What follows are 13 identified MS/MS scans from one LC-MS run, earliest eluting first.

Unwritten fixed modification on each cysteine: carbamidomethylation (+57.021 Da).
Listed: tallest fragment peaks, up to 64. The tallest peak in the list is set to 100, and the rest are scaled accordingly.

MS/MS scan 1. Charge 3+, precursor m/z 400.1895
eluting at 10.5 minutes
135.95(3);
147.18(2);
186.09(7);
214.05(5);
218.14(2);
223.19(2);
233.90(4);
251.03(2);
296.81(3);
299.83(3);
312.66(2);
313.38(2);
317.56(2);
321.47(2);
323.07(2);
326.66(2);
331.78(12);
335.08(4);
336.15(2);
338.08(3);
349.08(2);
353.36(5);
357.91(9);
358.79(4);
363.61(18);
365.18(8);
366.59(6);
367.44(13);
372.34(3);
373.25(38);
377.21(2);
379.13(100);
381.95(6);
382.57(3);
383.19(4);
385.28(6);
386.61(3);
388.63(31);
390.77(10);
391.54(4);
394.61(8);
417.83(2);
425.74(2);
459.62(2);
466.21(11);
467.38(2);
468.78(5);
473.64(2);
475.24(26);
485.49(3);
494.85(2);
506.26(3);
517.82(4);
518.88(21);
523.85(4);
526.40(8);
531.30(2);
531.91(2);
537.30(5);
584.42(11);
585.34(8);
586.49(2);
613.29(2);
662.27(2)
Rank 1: M(ox)DRENATFAK
Probability: 99%
Other candidates: none found
Mods: oxidation on M1
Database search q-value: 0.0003
Labelled peaks:
ion	m/z
y2	218.14
y3	365.18
y4	466.21
y5	537.30
y7^2	390.77
y9^2	526.40
b5	662.27
b5^2	331.78
b6^2	367.44
y4 isotope	467.38

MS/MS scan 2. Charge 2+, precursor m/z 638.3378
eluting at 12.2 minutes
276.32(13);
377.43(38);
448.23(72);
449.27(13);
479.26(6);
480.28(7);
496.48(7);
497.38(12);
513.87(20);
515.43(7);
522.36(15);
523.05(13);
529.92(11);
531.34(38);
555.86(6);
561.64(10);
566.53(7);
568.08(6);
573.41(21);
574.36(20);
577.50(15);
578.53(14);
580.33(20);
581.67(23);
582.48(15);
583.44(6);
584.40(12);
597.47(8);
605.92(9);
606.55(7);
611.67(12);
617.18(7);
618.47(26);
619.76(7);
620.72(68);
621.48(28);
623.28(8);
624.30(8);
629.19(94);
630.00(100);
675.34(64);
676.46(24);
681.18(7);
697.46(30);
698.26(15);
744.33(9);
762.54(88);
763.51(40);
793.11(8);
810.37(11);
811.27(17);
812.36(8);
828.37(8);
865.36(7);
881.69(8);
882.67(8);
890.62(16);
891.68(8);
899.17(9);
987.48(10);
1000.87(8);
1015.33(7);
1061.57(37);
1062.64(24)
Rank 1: LTGNQSGGIATTR
Probability: 99%
Other candidates: none found
Mods: none
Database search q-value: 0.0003
Source protein: Endo-1,4-beta-xylanase A (xynA1_11, A0A136WAY2)
Labelled peaks:
ion	m/z
y2	276.32
y3	377.43
y4	448.23
y5	561.64
y6	618.47
y7	675.34
y8	762.54
y9	890.62
y11	1061.57
y11^2	531.34
b9	828.37
y10-NH3	987.48
b5-H2O	496.48
b5-NH3	497.38
b6-NH3	584.40
b8-H2O	697.46
b9-H2O	810.37
b10-H2O	881.69
parent-H2O^2	629.19
y4 isotope	449.27
y7 isotope	676.46
b8-H2O isotope	698.26
y8 isotope	763.51
y9 isotope	891.68
y11 isotope	1062.64

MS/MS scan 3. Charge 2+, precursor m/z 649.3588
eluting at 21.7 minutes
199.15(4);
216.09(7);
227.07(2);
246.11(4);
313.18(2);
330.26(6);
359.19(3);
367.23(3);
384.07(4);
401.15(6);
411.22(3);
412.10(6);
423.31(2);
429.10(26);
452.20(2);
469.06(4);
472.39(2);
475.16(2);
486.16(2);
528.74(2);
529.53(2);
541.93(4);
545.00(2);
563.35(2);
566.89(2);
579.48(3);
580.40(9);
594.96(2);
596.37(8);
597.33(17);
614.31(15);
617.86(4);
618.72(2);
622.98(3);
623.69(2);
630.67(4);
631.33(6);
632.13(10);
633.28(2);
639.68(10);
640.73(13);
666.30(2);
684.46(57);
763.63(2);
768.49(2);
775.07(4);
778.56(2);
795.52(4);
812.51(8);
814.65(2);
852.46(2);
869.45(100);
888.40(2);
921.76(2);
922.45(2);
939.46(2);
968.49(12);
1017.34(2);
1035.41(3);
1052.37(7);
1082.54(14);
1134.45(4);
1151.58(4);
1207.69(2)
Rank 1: TNNVGQPDLIVK
Probability: 99%
Other candidates: none found
Mods: none
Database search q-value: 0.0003
Labelled peaks:
ion	m/z
y2	246.11
y3	359.19
y6	684.46
y7	812.51
y8	869.45
y9	968.49
y10	1082.54
y10^2	541.93
b2	216.09
b3	330.26
b4	429.10
b5	486.16
b6	614.31
b9	939.46
b10	1052.37
b11	1151.58
y7-NH3	795.52
y8-NH3	852.46
b2-NH3	199.15
b3-NH3	313.18
b4-H2O	411.22
b4-NH3	412.10
b5-NH3	469.06
b6-H2O	596.37
b6-NH3	597.33
b10-NH3	1035.41
b11-NH3	1134.45
a4	401.15

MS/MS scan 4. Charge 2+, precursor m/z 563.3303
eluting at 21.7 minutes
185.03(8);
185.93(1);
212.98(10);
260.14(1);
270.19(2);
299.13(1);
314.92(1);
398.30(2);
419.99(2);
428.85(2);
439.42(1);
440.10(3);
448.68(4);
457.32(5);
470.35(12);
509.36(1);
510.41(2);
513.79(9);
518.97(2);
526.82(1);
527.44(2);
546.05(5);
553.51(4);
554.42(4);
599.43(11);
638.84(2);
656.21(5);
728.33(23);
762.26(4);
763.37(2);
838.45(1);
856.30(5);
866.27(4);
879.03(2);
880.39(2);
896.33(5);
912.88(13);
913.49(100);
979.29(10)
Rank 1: VIGQEEPILK
Probability: 99%
Other candidates: none found
Mods: none
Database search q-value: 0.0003
Source protein: Chaperone protein ClpB (clpB, A0ABY6HJ26)
Labelled peaks:
ion	m/z
y2	260.14
y4	470.35
y5	599.43
y6	728.33
y7	856.30
y7^2	428.85
y8	913.49
y8^2	457.32
y9^2	513.79
b2	212.98
b4	398.30
b5	527.44
b6	656.21
b8	866.27
b9	979.29
y8-NH3	896.33
a2	185.03
parent-H2O^2	554.42

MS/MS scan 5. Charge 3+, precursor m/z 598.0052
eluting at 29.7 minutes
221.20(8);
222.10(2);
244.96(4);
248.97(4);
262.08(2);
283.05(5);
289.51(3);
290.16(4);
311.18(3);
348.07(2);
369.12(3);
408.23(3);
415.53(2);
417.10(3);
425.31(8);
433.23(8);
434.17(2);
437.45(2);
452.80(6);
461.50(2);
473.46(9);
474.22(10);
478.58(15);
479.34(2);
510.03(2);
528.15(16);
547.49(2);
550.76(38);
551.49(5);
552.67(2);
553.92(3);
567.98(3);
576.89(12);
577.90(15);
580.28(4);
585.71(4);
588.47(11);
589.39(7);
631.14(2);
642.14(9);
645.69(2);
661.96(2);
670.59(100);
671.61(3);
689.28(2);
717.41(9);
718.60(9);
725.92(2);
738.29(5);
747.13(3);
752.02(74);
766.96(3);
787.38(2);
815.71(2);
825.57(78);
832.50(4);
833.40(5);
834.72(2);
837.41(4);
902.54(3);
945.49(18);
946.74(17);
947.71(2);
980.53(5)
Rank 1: AAFYGEVVPVKGALTAAK
Probability: 99%
Other candidates: none found
Mods: none
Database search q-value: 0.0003
Source protein: Bifunctional purine biosynthesis protein PurH (purH, A0A5D0WJE7)
Labelled peaks:
ion	m/z
y10^2	478.58
y11^2	528.15
y13^2	642.14
y14^2	670.59
y15^2	752.02
y16^2	825.57
y16^3	550.76
b3	290.16
b7	738.29
b8	837.41
a4	425.31

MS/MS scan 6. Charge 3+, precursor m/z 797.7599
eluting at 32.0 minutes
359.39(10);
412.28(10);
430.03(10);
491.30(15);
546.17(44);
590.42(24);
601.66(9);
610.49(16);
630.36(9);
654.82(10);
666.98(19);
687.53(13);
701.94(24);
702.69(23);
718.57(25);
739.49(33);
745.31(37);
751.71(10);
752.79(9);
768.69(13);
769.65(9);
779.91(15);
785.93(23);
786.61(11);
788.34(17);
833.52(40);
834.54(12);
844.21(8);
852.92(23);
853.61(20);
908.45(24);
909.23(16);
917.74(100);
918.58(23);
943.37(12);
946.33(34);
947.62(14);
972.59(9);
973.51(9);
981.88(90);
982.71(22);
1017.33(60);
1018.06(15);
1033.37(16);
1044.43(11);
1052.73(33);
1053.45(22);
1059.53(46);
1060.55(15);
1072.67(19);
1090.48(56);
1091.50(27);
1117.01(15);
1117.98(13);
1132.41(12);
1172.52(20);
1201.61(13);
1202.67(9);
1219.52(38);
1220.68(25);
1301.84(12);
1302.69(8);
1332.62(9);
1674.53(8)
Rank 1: SAEAAKETTGLIEGSIDKVSVGTK
Probability: 99%
Other candidates: none found
Mods: none
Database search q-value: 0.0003
Labelled peaks:
ion	m/z
y5	491.30
y6	590.42
y7	718.57
y8	833.52
y10	1033.37
y11	1090.48
y11^2	546.17
y12	1219.52
y12^2	610.49
y13	1332.62
y13^2	666.98
y15^2	751.71
y17^2	852.92
y18^2	917.74
y19^2	981.88
y19^3	654.82
y20^2	1017.33
y21^2	1052.73
y22^2	1117.01
y22^3	745.31
b5	430.03
b8	788.34
b11	1059.53
b12	1172.52
b16^2	779.91
b22^2	1072.67
y19-H2O^2	972.59
b10 or y9	946.33
y8 isotope	834.54
b11 isotope	1060.55
y11 isotope	1091.50
y12 isotope	1220.68

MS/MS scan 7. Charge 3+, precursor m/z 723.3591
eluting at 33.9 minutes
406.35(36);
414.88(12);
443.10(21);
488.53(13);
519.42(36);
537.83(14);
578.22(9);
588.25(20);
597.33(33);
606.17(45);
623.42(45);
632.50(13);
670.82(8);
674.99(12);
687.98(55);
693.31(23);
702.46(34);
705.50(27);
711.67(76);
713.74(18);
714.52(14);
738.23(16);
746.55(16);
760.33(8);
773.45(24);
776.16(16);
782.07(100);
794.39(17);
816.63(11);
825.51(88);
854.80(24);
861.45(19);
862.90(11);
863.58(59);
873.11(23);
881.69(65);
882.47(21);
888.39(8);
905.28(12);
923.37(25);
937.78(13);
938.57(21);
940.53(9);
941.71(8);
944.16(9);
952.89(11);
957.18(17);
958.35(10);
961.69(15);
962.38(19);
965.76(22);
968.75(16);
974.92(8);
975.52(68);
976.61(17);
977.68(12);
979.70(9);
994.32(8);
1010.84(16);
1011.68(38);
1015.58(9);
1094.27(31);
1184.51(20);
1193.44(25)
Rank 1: ITDIYSTEGNVNDNLLCVK
Probability: 99%
Other candidates: none found
Mods: only the fixed ones
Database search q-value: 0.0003
Source protein: Formate dehydrogenase subunit alpha (fdhF, A0A1F2PKE7)
Labelled peaks:
ion	m/z
y3	406.35
y4	519.42
y5	632.50
y6	746.55
y7	861.45
y8	975.52
y9^2	537.83
y11^2	623.42
y12^2	687.98
y13^2	738.23
y14^2	782.07
y15^2	863.58
b4	443.10
b5	606.17
b6	693.31
b7	794.39
b8	923.37
b10	1094.27
b11	1193.44
b11^2	597.33
b13^2	711.67
b15^2	825.51
b16^2	881.69
b18^2	1011.68
b8-H2O	905.28
b16-H2O^2	873.11
b5-H2O or b11-H2O^2	588.25
b17^2 or b9-H2O	962.38
y8 isotope	976.61

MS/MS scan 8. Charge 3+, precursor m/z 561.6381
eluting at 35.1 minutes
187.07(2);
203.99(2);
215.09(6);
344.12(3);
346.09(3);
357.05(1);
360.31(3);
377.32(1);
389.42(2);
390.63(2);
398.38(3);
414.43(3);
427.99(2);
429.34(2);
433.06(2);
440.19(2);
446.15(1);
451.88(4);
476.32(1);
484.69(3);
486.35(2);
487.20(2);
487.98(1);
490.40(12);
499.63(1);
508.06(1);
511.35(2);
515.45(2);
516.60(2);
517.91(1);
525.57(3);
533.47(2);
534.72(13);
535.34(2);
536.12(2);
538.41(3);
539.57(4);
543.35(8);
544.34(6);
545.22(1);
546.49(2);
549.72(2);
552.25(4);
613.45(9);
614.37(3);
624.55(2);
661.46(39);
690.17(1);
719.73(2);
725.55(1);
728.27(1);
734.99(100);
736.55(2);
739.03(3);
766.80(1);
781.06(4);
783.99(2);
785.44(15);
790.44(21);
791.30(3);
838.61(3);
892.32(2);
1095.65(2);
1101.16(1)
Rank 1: LTFPEVSATLYDKAK
Probability: 99%
Other candidates: none found
Mods: none
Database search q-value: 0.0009
Source protein: Pyruvate:ferredoxin oxidoreductase (nifJ, A0A1F2PLS7)
Labelled peaks:
ion	m/z
y3	346.09
y7	838.61
y12^2	661.46
y13^2	734.99
y14^2	785.44
b2	215.09
a2	187.07
y13^3 or y9-NH3^2	490.40

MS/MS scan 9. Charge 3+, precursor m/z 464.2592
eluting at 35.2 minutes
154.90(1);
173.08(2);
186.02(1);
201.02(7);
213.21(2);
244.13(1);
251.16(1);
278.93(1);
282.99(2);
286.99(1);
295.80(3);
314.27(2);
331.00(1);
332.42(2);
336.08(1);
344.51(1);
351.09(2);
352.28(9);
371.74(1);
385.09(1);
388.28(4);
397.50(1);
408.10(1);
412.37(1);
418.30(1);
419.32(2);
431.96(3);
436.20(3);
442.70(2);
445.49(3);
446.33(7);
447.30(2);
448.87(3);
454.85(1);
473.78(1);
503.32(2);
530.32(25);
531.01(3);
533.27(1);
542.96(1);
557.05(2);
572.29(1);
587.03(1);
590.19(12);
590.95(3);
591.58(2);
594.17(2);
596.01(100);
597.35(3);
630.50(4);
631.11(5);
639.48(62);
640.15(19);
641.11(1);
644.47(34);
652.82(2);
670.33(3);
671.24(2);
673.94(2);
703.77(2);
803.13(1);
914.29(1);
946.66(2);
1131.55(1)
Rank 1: LSMLNEISDKLK
Probability: 99%
Other candidates: none found
Mods: none
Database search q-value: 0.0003
Labelled peaks:
ion	m/z
y3	388.28
y5	590.19
y5^2	295.80
y6^2	352.28
y8	946.66
y9^2	530.32
y10^2	596.01
y11^2	639.48
b2	201.02
y11-H2O^2	630.50
b3-H2O	314.27
b6-H2O	670.33

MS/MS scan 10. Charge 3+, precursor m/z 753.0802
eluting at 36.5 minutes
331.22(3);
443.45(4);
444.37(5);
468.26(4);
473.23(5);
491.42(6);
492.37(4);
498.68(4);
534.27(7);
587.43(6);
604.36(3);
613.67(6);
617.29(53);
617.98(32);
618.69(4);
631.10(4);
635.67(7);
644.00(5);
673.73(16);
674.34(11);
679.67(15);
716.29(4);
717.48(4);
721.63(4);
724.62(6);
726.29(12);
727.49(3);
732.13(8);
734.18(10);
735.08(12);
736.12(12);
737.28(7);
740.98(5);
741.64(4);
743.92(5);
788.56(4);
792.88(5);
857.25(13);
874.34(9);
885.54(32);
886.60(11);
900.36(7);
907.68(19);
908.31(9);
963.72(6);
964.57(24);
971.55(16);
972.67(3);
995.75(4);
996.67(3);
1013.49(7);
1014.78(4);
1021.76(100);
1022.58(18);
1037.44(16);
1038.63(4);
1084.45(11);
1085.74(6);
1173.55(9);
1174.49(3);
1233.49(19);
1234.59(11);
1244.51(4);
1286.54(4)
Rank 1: SKDLTELLALCQPALEKAEK
Probability: 99%
Other candidates: none found
Mods: only the fixed ones
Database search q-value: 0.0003
Labelled peaks:
ion	m/z
y5	604.36
y6	717.48
y7	788.56
y8	885.54
y9	1013.49
y10	1173.55
y11^2	644.00
y12^2	679.67
y13^2	736.12
y15^2	857.25
y16^2	907.68
y18^2	1021.76
y19^2	1085.74
b3	331.22
b4	444.37
b6	674.34
b8	900.36
b9	971.55
b11	1244.51
b13-H2O^2	726.29
y8 isotope	886.60
b9 isotope	972.67
y10 isotope	1174.49

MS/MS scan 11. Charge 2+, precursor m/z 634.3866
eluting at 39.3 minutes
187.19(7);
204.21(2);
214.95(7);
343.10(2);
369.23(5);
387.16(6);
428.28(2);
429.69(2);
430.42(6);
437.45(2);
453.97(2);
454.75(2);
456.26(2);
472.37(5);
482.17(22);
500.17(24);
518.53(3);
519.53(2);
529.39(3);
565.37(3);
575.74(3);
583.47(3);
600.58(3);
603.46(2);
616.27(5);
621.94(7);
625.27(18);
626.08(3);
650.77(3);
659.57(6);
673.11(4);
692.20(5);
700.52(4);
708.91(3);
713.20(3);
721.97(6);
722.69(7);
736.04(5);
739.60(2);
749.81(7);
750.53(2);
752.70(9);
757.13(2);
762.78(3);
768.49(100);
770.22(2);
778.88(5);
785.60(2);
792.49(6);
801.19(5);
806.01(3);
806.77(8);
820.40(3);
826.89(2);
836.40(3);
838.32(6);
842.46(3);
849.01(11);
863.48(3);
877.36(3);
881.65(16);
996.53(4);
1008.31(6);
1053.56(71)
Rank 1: TLGDLPAAVGILK
Probability: 99%
Other candidates: none found
Mods: none
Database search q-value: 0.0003
Labelled peaks:
ion	m/z
y4	430.42
y5	529.39
y8	768.49
y9	881.65
y10	996.53
y11	1053.56
b2	214.95
b4	387.16
b5	500.17
b9	838.32
b4-H2O	369.23
b5-H2O	482.17
b9-H2O	820.40
b10-H2O	877.36
a2	187.19
parent-H2O^2	625.27

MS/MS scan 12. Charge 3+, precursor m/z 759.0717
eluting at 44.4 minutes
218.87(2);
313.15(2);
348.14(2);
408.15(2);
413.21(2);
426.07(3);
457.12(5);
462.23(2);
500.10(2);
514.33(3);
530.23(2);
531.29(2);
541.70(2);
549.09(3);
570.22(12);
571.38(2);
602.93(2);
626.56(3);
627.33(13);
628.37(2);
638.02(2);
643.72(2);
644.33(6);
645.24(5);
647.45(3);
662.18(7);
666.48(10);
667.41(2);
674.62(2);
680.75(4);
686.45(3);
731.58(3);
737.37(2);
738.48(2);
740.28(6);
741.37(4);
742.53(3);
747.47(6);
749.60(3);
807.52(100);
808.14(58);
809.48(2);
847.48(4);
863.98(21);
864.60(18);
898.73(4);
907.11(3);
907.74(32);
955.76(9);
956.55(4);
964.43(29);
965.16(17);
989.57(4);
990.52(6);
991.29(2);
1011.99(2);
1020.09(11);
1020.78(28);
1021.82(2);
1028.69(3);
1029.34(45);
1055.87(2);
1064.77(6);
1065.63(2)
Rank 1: FAENSIPIEEVESVESIVKR
Probability: 90%
Other candidates: none found
Mods: none
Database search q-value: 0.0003
Source protein: Ferredoxin-dependent glutamate synthase 1 (gltB_2, A0A136WEB2)
Labelled peaks:
ion	m/z
y6	731.58
y14^2	807.52
y15^2	863.98
y16^2	907.74
y17^2	964.43
y18^2	1029.34
y19^2	1064.77
b5	549.09
b6	662.18
y17-H2O^2	955.76
y18-H2O^2	1020.09
b5-H2O	531.29
b6-H2O	644.33

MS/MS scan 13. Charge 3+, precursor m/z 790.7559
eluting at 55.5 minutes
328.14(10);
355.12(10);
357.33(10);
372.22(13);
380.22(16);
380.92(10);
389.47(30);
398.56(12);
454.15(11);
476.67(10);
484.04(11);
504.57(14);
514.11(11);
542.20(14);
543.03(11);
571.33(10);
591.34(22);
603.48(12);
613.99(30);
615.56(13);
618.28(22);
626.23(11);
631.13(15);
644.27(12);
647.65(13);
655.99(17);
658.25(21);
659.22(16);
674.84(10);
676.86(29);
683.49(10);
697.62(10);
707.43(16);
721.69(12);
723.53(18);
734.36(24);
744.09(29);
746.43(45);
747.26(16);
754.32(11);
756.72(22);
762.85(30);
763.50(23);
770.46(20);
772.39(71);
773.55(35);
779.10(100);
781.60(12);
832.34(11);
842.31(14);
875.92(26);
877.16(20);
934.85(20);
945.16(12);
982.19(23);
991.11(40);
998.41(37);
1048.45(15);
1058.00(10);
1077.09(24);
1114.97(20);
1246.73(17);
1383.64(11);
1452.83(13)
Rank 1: AALTPEELQDLIDETQTLIEK
Probability: 90%
Other candidates: none found
Mods: none
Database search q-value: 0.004
Labelled peaks:
ion	m/z
y3	389.47
y5	603.48
y7	832.34
y18^2	1058.00
y19^2	1114.97
b4	357.33
b5	454.15
b11^2	591.34
b17^2	934.85
b18^2	991.11
y3-NH3	372.22

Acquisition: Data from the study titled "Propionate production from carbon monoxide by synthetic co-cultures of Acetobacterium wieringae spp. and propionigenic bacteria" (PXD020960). The study's record names Acetobacterium wieringae and Anaerotignum neopropionicum DSM 3847. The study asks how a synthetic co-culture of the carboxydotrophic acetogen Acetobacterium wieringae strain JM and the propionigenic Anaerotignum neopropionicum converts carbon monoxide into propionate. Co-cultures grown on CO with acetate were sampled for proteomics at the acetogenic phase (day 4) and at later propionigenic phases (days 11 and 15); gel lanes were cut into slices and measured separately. Conditions of this sample: strain: Acetobacterium wieringae strain JM + Anaerotignum neopropionicum DSM 3847; material: cell pellet; treatment: carbon monoxide with 20 mM acetate; medium: basal medium with 1 mM formate, 0.1 g/L yeast extract, 20 mM acetate, CO/N2/CO2 (50:30:20) headspace; time: day 4; extract: SDS lysate, in-gel trypsin digest; fraction: gel slice 1. Cleavage enzyme: trypsin. Fragmentation was carried out by CID, with LTQ Orbitrap as the instrument. MS2 resolution: low (0.5 m/z tolerance).